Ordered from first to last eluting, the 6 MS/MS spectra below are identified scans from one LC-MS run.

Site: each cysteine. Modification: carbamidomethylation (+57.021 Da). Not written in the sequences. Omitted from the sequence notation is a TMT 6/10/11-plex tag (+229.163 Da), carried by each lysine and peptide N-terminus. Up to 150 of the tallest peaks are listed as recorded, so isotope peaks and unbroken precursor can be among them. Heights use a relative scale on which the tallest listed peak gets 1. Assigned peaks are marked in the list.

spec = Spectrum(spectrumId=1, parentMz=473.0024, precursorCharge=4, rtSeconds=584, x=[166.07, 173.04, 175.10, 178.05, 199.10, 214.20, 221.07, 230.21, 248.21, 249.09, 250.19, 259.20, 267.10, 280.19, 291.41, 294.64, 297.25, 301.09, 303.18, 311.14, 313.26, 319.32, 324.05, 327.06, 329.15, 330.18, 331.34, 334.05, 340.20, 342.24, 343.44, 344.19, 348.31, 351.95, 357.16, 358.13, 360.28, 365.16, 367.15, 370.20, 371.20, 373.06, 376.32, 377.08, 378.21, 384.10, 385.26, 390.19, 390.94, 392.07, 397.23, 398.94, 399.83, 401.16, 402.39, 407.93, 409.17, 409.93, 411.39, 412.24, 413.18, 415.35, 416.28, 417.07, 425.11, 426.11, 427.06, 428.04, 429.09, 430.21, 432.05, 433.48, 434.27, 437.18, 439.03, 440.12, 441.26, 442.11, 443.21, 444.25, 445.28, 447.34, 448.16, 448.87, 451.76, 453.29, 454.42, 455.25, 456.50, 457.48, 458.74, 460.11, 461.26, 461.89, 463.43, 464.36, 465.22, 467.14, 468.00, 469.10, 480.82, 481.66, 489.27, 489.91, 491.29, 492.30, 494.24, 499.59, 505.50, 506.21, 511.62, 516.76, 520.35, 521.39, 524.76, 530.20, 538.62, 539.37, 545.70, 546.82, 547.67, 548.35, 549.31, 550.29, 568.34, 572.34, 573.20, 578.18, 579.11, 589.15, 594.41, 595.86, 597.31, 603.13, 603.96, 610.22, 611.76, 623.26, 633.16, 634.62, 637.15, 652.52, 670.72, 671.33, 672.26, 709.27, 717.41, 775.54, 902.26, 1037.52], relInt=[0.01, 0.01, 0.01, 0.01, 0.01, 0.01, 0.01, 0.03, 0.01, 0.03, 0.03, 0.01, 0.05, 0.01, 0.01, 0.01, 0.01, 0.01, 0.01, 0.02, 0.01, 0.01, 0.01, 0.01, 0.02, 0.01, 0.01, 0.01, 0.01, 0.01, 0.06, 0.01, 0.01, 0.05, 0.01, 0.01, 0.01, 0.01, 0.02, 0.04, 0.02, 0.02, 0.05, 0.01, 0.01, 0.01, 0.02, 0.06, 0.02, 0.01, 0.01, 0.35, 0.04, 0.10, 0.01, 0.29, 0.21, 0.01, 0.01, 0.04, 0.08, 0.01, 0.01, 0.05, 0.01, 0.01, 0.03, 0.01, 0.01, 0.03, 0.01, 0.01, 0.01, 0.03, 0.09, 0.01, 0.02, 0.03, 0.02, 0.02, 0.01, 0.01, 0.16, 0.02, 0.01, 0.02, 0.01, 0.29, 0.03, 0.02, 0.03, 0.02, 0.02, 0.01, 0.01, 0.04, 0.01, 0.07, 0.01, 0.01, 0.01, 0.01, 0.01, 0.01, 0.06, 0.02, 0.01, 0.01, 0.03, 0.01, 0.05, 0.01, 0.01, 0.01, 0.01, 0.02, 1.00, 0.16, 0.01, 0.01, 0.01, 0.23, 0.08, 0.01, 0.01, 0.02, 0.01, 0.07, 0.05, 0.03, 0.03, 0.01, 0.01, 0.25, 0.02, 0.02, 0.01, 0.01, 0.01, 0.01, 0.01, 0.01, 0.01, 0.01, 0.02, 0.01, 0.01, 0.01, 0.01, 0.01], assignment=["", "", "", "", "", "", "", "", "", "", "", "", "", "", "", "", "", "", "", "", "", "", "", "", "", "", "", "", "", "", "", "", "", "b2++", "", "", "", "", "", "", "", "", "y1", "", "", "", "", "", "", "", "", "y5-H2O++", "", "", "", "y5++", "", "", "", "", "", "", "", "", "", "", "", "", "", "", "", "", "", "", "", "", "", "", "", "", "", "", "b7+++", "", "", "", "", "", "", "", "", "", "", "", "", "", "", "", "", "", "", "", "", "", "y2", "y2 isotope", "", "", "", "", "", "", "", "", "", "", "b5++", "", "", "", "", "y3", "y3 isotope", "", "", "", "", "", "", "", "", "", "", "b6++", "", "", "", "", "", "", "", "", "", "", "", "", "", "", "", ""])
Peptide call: KDEEDEHGDK (fairly confident, 95%)
PTMs: only the fixed ones | Protein: Probable ATP-dependent RNA helicase DDX23 (DDX23, Q9BUQ8) | Order taken from the database: K1-D2, E3-D5

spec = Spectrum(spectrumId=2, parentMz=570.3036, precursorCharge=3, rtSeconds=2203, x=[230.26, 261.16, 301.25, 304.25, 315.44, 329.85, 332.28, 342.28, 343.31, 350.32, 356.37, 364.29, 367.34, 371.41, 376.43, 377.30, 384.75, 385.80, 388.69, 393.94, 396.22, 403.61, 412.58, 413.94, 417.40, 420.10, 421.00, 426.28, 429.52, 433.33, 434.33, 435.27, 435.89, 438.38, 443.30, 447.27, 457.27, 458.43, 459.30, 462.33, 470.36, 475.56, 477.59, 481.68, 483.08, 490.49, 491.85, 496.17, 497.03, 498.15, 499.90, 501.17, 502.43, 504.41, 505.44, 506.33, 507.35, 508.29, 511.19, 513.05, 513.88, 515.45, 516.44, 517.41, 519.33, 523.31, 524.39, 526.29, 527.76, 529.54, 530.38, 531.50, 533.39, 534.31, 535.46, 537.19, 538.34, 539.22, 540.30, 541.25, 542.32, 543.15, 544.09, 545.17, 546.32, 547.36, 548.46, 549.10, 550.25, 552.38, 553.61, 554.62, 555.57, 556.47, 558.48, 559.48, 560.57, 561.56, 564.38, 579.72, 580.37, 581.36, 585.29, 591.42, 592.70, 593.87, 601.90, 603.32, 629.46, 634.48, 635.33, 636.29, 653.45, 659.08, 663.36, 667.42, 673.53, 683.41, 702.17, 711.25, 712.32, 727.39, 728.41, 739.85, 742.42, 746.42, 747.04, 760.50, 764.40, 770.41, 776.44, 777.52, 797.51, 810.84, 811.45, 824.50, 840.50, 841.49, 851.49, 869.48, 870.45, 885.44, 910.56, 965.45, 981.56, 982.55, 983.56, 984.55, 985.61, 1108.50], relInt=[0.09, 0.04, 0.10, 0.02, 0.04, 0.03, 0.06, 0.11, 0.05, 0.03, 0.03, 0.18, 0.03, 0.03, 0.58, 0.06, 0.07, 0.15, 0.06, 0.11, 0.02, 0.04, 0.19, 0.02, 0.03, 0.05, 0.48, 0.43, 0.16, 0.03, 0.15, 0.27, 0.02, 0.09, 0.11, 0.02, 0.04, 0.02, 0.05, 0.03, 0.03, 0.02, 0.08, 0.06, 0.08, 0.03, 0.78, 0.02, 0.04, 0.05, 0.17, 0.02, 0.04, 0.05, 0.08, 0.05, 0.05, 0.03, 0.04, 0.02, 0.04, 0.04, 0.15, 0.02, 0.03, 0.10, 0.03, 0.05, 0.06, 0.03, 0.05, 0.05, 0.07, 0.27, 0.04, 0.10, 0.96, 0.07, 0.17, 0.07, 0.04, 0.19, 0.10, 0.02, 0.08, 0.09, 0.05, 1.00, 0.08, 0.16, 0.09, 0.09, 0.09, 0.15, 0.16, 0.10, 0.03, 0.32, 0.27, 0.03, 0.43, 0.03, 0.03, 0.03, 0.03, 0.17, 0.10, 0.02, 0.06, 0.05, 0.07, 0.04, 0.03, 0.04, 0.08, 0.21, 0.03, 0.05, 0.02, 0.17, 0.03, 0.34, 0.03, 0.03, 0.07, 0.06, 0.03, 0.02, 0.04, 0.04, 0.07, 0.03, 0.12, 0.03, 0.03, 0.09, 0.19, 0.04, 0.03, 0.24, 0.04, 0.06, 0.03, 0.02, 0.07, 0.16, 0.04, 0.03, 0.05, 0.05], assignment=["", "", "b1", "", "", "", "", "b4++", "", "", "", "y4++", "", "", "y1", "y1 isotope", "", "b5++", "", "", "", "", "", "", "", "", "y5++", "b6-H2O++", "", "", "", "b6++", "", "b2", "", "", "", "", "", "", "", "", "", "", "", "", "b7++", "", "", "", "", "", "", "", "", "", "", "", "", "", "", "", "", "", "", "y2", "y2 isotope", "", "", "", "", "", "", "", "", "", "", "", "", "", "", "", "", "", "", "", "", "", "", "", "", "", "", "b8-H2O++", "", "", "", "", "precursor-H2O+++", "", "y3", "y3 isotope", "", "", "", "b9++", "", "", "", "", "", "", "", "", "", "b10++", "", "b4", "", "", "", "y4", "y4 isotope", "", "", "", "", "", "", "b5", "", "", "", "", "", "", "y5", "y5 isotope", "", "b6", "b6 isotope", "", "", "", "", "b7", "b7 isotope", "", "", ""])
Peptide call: AHMNSVLM[Oxidation]GM[Oxidation]K (confident, 99%)
PTMs: oxidation on M8 and oxidation on M10 | Protein: Charged multivesicular body protein 3 (CHMP3, Q9Y3E7) | Order taken from the database: M3-N4

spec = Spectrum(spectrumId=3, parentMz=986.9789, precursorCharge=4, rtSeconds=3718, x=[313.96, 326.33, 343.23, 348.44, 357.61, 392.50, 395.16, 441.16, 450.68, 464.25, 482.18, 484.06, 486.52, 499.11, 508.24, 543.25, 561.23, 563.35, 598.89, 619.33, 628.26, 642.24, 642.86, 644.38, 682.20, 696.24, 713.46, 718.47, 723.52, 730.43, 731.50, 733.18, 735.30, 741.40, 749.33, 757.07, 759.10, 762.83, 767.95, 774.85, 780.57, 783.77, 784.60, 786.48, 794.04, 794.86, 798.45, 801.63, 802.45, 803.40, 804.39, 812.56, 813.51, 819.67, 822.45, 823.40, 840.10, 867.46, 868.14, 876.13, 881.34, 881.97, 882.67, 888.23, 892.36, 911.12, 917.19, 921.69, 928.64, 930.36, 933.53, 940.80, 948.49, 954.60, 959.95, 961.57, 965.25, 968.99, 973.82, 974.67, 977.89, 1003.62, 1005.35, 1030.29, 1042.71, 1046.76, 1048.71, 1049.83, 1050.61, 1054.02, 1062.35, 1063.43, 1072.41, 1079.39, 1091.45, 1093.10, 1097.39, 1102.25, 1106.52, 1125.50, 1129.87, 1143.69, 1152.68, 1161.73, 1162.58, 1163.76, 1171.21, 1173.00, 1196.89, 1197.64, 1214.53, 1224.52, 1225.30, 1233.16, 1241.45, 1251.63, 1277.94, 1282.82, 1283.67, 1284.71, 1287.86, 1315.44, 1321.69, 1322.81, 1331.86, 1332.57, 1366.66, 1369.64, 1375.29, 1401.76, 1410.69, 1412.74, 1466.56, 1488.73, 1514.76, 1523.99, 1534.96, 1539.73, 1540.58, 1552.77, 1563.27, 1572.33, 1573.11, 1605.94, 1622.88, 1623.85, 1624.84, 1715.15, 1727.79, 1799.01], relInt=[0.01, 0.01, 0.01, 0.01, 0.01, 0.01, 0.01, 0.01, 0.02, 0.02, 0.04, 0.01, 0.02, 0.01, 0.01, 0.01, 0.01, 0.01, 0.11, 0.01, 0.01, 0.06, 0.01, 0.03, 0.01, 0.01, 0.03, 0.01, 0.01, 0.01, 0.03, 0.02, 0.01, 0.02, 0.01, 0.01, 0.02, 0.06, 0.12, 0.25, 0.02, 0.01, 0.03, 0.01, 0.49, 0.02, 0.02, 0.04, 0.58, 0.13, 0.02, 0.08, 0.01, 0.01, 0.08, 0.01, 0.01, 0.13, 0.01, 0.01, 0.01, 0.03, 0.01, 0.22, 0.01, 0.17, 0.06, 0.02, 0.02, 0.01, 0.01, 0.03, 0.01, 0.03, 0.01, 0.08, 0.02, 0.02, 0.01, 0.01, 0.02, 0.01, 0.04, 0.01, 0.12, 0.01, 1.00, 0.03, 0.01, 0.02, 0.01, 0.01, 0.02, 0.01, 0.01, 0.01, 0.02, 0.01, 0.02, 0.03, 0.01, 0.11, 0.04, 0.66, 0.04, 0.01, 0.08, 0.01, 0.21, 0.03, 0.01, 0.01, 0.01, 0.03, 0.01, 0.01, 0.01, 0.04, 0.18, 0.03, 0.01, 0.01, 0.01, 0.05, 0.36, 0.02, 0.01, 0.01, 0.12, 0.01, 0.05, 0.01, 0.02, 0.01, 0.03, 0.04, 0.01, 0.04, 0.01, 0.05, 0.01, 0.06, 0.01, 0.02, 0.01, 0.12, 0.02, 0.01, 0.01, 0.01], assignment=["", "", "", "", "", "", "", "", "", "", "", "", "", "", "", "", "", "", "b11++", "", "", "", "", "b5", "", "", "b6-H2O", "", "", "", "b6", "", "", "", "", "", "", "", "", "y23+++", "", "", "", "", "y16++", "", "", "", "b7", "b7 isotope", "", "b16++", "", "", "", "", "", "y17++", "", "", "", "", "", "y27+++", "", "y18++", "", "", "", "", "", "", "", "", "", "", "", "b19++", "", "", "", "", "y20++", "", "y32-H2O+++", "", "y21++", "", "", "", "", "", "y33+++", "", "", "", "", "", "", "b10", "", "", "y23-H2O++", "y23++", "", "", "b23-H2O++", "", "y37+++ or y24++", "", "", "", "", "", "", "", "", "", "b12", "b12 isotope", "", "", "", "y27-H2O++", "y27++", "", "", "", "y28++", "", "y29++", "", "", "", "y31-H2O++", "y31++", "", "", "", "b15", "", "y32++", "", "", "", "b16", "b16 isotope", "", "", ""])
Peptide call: AGQGTSAPPEASPTAAPESSTSFPPAPTSGM[Oxidation]SHPPPAAR (confident, 99%)
PTMs: oxidation on M31 | Protein: UV excision repair protein RAD23 homolog A (RAD23A, P54725) | Order taken from the database: A1-T5, P9-E10, P13-A15, P17-E18, S20-T21, P24-R39

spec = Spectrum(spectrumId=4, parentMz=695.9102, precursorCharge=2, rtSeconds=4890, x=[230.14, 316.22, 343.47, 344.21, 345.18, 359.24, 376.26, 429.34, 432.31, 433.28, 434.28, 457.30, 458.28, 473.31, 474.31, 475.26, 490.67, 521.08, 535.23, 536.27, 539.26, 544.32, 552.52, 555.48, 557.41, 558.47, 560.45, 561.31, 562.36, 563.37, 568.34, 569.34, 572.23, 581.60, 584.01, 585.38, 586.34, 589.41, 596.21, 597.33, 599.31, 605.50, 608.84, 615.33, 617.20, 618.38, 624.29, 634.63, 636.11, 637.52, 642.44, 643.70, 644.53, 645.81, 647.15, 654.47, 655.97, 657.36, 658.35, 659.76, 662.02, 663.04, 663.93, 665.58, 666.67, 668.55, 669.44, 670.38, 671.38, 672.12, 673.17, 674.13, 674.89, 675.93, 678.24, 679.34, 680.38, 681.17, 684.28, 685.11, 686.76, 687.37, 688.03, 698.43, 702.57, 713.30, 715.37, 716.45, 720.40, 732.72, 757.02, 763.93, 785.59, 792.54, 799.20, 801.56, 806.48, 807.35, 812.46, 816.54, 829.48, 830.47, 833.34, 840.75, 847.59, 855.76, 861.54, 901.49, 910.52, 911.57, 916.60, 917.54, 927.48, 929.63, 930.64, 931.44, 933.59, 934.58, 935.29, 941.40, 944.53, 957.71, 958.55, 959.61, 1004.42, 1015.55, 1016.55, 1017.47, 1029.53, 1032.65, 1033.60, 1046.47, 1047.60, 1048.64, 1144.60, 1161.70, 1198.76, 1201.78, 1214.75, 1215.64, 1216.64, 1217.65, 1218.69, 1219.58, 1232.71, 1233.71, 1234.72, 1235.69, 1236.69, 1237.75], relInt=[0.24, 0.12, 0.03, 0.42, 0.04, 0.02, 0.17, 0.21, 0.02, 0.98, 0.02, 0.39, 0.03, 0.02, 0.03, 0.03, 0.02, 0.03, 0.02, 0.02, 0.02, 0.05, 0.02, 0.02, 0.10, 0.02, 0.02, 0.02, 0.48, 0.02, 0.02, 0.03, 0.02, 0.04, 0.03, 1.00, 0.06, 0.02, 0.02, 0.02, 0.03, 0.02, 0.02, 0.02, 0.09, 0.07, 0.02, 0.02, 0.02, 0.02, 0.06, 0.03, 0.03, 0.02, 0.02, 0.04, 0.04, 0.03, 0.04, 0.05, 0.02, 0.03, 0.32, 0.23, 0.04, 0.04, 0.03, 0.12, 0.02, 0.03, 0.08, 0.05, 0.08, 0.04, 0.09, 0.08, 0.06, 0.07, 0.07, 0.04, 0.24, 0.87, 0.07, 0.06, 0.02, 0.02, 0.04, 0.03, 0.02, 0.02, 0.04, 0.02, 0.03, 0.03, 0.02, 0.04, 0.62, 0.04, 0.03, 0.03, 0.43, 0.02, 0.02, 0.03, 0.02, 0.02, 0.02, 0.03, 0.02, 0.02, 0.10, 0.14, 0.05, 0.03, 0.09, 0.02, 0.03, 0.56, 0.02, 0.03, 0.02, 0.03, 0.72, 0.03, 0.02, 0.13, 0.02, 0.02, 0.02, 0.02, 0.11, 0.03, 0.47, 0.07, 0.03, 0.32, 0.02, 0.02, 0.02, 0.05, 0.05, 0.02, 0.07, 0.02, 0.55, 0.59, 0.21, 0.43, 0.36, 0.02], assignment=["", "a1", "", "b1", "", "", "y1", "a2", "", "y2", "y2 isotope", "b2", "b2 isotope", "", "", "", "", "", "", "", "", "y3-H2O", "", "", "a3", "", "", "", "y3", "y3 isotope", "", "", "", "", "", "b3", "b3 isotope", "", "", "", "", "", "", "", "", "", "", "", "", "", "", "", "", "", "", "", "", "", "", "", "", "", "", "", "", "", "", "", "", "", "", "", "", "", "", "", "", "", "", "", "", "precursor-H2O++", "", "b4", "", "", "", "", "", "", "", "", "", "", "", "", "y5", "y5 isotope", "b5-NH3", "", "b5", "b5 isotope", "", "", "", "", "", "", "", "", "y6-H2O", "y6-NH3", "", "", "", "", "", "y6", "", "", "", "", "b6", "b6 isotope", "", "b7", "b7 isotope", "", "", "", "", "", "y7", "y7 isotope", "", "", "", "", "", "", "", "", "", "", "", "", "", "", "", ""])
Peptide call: NLQLMEGK (confident, 99%)
PTMs: only the fixed ones | Protein: Breast cancer type 1 susceptibility protein (BRCA1, P38398) | Order taken from the database: none

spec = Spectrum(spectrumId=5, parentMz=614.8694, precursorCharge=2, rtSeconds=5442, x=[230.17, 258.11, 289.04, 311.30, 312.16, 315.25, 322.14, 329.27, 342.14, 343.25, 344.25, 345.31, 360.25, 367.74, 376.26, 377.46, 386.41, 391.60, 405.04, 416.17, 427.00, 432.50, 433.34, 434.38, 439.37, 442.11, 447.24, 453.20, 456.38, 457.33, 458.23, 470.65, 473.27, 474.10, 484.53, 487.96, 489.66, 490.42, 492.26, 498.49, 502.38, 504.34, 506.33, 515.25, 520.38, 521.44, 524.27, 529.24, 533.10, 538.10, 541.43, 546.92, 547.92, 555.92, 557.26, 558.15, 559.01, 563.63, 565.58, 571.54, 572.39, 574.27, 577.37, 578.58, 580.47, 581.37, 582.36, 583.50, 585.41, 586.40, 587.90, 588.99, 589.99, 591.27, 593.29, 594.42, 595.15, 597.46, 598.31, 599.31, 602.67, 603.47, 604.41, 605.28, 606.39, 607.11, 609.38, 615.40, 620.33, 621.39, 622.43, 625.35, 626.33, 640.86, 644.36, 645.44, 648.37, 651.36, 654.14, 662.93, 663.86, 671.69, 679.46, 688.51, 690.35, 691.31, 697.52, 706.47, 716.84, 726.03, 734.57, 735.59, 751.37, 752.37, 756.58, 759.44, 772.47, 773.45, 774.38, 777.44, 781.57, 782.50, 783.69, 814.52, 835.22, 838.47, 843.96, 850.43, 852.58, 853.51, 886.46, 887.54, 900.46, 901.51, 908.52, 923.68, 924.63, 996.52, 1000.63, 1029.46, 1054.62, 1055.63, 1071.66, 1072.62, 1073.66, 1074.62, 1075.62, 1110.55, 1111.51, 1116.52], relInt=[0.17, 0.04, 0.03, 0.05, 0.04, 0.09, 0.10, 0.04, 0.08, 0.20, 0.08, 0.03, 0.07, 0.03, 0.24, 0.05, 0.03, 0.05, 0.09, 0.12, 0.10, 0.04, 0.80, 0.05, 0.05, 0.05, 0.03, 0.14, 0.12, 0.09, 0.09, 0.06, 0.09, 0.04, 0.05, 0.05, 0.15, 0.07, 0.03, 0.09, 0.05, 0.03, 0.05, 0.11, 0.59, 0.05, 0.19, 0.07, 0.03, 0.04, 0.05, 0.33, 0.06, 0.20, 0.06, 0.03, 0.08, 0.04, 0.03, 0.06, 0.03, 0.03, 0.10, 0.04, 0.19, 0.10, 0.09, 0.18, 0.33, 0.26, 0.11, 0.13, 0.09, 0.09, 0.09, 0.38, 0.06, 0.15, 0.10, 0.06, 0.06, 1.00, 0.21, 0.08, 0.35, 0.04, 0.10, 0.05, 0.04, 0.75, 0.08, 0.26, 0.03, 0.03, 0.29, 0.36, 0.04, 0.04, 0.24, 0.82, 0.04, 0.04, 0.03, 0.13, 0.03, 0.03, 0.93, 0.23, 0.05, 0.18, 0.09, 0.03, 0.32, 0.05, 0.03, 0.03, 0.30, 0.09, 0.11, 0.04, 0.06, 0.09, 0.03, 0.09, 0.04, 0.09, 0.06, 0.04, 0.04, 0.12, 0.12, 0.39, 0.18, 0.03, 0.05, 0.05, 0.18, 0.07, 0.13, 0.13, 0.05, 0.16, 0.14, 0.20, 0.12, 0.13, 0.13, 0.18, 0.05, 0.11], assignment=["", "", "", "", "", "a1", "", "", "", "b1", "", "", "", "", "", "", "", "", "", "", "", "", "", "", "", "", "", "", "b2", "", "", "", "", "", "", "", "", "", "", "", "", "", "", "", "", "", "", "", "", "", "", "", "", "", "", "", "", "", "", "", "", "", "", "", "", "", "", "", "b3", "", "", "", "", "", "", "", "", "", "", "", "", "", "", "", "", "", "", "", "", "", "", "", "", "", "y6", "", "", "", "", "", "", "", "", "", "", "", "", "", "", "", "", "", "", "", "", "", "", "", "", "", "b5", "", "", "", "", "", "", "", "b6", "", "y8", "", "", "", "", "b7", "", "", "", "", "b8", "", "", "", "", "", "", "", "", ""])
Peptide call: IIEPVAAMR (fairly confident, 90%)
PTMs: only the fixed ones | Protein: Histone-lysine N-methyltransferase 2D (KMT2D, O14686) | Order taken from the database: P4-V5

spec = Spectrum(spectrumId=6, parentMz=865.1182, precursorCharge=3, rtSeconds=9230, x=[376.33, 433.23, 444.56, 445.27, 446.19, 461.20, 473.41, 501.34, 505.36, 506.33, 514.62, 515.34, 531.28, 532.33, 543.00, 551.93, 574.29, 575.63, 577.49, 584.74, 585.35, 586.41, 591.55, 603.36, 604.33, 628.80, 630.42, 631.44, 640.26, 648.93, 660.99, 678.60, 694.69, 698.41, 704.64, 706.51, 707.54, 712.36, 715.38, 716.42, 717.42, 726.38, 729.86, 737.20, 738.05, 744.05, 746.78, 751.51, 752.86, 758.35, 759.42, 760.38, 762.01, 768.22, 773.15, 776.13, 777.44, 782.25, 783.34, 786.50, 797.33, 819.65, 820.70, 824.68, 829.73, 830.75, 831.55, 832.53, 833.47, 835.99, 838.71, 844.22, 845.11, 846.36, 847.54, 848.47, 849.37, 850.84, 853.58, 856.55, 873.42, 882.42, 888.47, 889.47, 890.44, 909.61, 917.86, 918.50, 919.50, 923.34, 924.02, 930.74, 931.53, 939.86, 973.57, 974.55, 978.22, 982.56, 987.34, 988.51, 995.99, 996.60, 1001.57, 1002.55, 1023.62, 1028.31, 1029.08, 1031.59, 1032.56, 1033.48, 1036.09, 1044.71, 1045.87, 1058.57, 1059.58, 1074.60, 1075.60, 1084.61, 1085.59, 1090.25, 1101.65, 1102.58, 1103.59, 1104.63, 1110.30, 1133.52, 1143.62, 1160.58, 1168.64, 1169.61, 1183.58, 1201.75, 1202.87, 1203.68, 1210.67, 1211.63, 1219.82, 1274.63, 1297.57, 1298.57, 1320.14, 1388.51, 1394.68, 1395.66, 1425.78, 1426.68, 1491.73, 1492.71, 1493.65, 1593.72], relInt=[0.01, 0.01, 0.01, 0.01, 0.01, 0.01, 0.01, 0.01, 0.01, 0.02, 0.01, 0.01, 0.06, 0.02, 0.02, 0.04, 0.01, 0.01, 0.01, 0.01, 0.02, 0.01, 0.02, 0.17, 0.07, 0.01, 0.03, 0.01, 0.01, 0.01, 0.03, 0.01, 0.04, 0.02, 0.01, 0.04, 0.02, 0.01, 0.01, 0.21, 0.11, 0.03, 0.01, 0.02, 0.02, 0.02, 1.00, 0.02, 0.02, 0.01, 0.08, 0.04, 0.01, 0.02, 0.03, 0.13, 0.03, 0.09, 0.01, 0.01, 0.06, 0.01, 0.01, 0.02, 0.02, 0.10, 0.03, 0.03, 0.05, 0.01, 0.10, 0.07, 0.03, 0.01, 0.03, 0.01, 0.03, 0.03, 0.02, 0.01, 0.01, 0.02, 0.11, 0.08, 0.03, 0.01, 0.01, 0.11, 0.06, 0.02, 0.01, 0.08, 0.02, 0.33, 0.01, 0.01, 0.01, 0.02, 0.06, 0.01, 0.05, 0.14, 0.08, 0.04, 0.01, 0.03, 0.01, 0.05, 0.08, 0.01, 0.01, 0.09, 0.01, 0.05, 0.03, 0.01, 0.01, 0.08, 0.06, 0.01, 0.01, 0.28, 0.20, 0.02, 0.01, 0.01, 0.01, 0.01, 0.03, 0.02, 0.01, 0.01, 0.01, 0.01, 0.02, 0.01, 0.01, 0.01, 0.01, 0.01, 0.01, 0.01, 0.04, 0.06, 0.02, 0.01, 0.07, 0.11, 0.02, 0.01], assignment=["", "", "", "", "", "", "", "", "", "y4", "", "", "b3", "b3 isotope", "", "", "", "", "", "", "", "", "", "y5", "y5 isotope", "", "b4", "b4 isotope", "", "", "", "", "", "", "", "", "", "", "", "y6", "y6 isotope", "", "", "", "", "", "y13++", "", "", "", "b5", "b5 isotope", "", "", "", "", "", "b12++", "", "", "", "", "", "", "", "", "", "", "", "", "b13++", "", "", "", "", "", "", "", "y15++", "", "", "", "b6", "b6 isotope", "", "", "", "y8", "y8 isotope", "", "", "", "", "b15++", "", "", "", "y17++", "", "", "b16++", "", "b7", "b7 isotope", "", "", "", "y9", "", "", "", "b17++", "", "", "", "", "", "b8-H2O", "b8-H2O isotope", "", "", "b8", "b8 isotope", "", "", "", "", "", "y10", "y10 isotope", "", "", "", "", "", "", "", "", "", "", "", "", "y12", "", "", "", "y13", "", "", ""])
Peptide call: VSDVEELTPPEHLSDLPPFSR (confident, 99%)
PTMs: only the fixed ones | Protein: Condensin-2 complex subunit G2 (NCAPG2, Q86XI2) | Order taken from the database: V1-D3, P10-E11, S14-D15, P18-R21

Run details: The origin of the sample is Homo sapiens. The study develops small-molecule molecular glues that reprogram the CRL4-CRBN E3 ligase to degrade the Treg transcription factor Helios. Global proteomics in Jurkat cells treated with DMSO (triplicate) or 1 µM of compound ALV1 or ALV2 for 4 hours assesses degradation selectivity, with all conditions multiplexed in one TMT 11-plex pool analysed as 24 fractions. Recorded for this sample: run type: fraction series; strain: Jurkat; material: cells; health: T-cell acute lymphoblastic leukemia cell line; time: 4 hours; tmt channels: vehicle (DMSO) x3, ALV1 1 µM, ALV2 1 µM; fraction: 9. Enzymatic digestion was performed using trypsin. Fragmentation: CID; instrument: Orbitrap Fusion Lumos. Expect fragment mass errors of up to 0.5 m/z.